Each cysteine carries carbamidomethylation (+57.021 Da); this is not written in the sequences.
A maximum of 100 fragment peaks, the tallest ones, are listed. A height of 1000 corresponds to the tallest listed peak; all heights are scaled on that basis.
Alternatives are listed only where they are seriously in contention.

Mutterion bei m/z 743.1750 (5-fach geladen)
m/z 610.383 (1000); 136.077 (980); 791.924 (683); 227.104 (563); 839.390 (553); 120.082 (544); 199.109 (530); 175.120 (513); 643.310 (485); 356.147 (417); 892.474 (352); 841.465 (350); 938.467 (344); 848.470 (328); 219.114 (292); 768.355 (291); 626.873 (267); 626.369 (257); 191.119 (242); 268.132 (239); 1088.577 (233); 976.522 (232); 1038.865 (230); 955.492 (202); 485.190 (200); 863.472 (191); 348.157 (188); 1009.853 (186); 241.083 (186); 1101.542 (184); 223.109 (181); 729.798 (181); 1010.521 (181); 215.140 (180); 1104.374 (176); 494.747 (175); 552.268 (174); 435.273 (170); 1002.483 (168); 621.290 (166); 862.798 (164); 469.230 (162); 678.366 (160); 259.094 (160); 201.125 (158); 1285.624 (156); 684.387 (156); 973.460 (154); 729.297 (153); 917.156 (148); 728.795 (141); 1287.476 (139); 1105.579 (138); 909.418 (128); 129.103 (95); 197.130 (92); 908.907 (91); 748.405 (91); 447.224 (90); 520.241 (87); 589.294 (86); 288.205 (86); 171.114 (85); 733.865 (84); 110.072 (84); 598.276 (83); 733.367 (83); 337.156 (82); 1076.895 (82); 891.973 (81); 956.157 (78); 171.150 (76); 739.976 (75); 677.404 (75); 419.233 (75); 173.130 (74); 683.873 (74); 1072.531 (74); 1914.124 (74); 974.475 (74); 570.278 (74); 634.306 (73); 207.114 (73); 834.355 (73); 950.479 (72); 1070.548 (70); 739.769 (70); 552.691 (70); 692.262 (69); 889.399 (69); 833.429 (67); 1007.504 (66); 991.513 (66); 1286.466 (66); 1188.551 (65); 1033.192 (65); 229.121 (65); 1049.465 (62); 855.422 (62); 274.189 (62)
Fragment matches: y1 = 175.120; y2 = 288.205; y5 = 610.383; y10^2 = 626.369; y12^2 = 748.405; y13^2 = 791.924; y14^2 = 841.465; y15^2 = 891.973; y22^3 = 862.798; y23^3 = 917.156; y24^3 = 955.492; y25^3 = 1009.853; y26^3 = 1038.865; b2 = 227.104; b3 = 356.147; b4 = 485.190; b5 = 598.276; b15^2 = 908.907; a2 = 199.109; a5 = 570.278; prec-NH3^5 = 739.769; immonium H = 110.072; immonium Y = 136.077; y10^2 M+1 = 626.873; prec-NH3^5 M+1 = 739.976
Putative IDs:
- PEEELSYDYSGRYLNLTVSEDKERLDHGKLR (confident)
Elemental formula: C161H251N45O56
Theoretical neutral mass: 3710.8176 Da
Source protein: Histone-lysine N-methyltransferase SETMAR (SETMAR, Q53H47)
Position in protein: 254-284
Species: Homo sapiens
Measured neutral mass: 3710.839 Da
Residues whose order the peaks leave open: P1-E2, S10-N15, E20-D21, K22-D26, H27-K29

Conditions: The material is from Homo sapiens. Precursor fragmentation: HCD.